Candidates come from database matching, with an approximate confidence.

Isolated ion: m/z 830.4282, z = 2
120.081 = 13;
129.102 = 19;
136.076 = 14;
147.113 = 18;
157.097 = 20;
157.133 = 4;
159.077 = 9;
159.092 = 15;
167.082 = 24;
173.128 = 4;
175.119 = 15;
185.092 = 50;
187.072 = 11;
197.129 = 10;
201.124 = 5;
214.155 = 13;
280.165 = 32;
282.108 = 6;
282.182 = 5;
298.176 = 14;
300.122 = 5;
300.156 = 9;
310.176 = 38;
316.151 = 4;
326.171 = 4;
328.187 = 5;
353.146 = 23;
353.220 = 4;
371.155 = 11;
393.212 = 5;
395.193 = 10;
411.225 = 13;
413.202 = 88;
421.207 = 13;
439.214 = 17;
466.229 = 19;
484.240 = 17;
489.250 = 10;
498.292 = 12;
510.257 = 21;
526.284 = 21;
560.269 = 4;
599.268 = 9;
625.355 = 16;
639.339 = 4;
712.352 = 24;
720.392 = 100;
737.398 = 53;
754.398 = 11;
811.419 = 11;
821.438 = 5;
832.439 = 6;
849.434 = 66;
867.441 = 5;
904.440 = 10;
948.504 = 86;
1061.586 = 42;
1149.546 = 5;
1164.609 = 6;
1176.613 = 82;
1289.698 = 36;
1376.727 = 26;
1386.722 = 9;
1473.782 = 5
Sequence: ADPSLDLVEPLAEYK [0.99]
Mods: none
Elemental formula: C75H118N16O26
Precursor error: +0.9 ppm
Cleavages seen: 12 of 14
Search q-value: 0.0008
From protein: Imelysin-like domain-containing protein (Pden_1736, A1B2T9)
Taxon: Paracoccus denitrificans
Measured neutral mass: 1658.842 Da
Specificity: one end was not made by the enzyme
Order taken from the database: A1-D2, P10-L11
Fragment matches: 720.392 (y6), 413.202 (DPSL internal), 948.504 (y8), 1176.613 (y10), 849.434 (y7), 737.398 (y13^2+), 185.092 (PS internal), 1061.586 (y9), 310.176 (y2), 1289.698 (y11), 280.165 (PSL-H2O internal), 1376.727 (y12), 167.082 (PS-H2O internal), 712.352 (b7), 353.146 (b4-H2O), 510.257 (y4), 526.284 (PSLDL internal), 157.097 (PS-CO internal), 466.229 (b5-H2O), 129.102 (y1-H2O), 147.113 (y1), 439.214 (y3), 484.240 (b5), 625.355 (PSLDLV internal), 136.076 (imm. Y), 298.176 (PSL internal), 421.207 (y3-H2O), 411.225 (EPLA internal), 371.155 (b4), 811.419 (b8), 187.072 (b2), 599.268 (b6), 159.077 (a2), 282.182 (PLA internal), 1473.782 (y13), 201.124 (SL internal), 328.187 (DLV internal), 316.151 (SLD internal), 326.171 (VEP internal), 173.128 (SL-CO internal)

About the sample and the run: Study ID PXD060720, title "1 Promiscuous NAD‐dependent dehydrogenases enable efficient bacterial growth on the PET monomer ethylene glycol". Sample source (organism): Paracoccus denitrificans SD1. The sample: material: cells. Protein cleavage by trypsin. Fragmentation was carried out by HCD, with Orbitrap Exploris 480 as the instrument.